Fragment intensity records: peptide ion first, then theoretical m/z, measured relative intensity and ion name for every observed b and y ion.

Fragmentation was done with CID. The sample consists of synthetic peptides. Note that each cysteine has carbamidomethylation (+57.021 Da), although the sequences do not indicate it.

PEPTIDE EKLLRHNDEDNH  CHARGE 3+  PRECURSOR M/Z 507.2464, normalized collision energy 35
156.077 55 y1
270.120 389 y2
371.229 55 b3
440.663 55 y7 2+
518.713 111 y8 2+
575.255 166 y9 2+
625.810 389 b10 2+
631.797 999 y10 2+
682.831 333 b11 2+

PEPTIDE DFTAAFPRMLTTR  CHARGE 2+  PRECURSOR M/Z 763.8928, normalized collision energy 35
364.150 10 b3
437.750 10 y7 2+
506.225 30 b5
511.284 10 y8 2+
546.803 10 y9 2+
582.321 20 y10 2+
621.339 30 y5
632.845 30 y11 2+
653.293 10 b6
706.379 999 y12 2+
874.493 40 y7
1150.571 10 b10
1251.619 10 b11
1352.667 40 b12

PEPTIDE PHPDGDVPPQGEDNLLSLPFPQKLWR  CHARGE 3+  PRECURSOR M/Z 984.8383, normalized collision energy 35
602.377 10 y4
619.247 20 b6
718.315 80 b7
730.436 10 y5
784.852 20 b15 2+
806.472 20 y13 2+
827.489 30 y6
841.394 20 b16 2+
863.986 10 y14 2+
884.910 10 b17 2+
941.453 60 b18 2+
957.018 20 y16 2+
1063.513 10 b20 2+
1069.573 20 y18 2+
1071.610 130 y8
1118.100 370 y19 2+
1167.634 170 y20 2+
1184.694 20 y9
1253.658 120 y22 2+
1271.726 20 y10
1311.172 10 y23 2+
1341.571 10 b13
1359.698 999 y24 2+
1389.698 10 b25 2+
1611.937 20 y13

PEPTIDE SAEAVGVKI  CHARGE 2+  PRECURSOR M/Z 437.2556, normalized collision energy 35
132.102 92 y1
159.076 163 b2
260.197 866 y2
288.119 102 b3
358.221 51 y7 2+
359.265 245 y3
371.708 275 b8 2+
393.740 41 y8 2+
416.287 805 y4
458.225 367 b5
515.355 316 y5
586.392 296 y6
614.314 999 b7
715.435 428 y7
742.409 459 b8

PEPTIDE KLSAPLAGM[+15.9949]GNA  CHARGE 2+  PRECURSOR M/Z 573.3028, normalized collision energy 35
204.098 10 y2
242.186 50 b2
261.119 40 y3
329.218 130 b3
400.255 749 b4
408.155 50 y4
443.247 40 b9 2+
465.176 490 y5
471.758 30 b10 2+
497.308 40 b5
528.779 539 b11 2+
536.213 370 y6
610.392 420 b6
649.297 20 y7
681.429 719 b7
738.451 60 b8
746.350 999 y8
817.387 270 y9
885.486 180 b9
904.419 110 y10
942.508 80 b10
1017.503 20 y11

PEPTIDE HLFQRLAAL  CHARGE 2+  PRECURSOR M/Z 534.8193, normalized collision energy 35
203.139 20 y2
251.150 460 b2
341.693 30 b5 2+
398.219 120 b3
433.753 500 b7 2+
466.290 10 y8 2+
469.272 759 b8 2+
526.277 190 b4
543.361 40 y5
671.420 130 y6
682.378 20 b5
795.462 20 b6
818.488 999 y7
866.500 40 b7
931.572 180 y8
937.537 40 b8

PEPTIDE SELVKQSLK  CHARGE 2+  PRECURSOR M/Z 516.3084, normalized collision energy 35
147.113 10 y1
217.082 370 b2
260.197 50 y2
302.195 40 y5 2+
330.166 370 b3
347.229 90 y3
351.729 30 y6 2+
408.271 999 y7 2+
429.234 140 b4
472.792 20 y8 2+
475.287 170 y4
557.329 40 b5
603.382 380 y5
685.388 70 b6
702.451 220 y6
772.420 50 b7
815.535 120 y7
885.504 40 b8

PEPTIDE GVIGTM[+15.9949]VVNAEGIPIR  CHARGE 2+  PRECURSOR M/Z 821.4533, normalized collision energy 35
385.256 999 y3
498.340 60 y4
555.361 240 y5
575.286 20 b6
658.356 10 y12 2+
674.354 60 b7
684.404 130 y6
686.866 40 y13 2+
743.408 210 y14 2+
755.441 150 y7
773.423 100 b8
869.484 250 y8
887.466 30 b9
958.503 80 b10
968.552 170 y9
1067.621 90 y10
1087.545 130 b11
1144.567 50 b12
1214.656 40 y11
1257.651 769 b13
1315.704 10 y12
1372.725 30 y13
1467.788 40 b15

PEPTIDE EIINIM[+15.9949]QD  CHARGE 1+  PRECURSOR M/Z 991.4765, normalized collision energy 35
356.218 30 b3
409.139 999 y3
470.261 210 b4
522.223 290 y4
583.345 589 b5
636.266 789 y5
730.380 689 b6
749.350 769 y6
858.439 789 b7
862.434 10 y7

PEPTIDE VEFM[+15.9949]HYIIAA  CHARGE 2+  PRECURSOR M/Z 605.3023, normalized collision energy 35
229.118 20 b2
274.176 90 y3
468.718 60 b7 2+
491.247 30 y8 2+
525.260 500 b8 2+
560.778 999 b9 2+
823.344 20 b6
936.428 360 b7
981.486 40 y8
1049.512 460 b8
1120.550 10 b9

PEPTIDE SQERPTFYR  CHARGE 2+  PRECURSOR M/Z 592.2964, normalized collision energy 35
175.119 130 y1
216.098 130 b2
251.124 40 b4 2+
338.182 220 y2
342.179 20 y5 2+
345.140 60 b3
420.230 659 y6 2+
485.251 160 y3
501.242 300 b4
505.241 80 b8 2+
548.780 50 y8 2+
586.298 60 y4
683.351 999 y5
699.342 50 b6
839.452 20 y6
846.410 260 b7
968.495 10 y7
1009.474 529 b8

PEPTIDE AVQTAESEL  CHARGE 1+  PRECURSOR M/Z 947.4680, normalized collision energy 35
400.219 21 b4
471.256 75 b5
548.256 21 y5
600.299 258 b6
649.304 75 y6
687.331 215 b7
777.362 118 y7
816.373 999 b8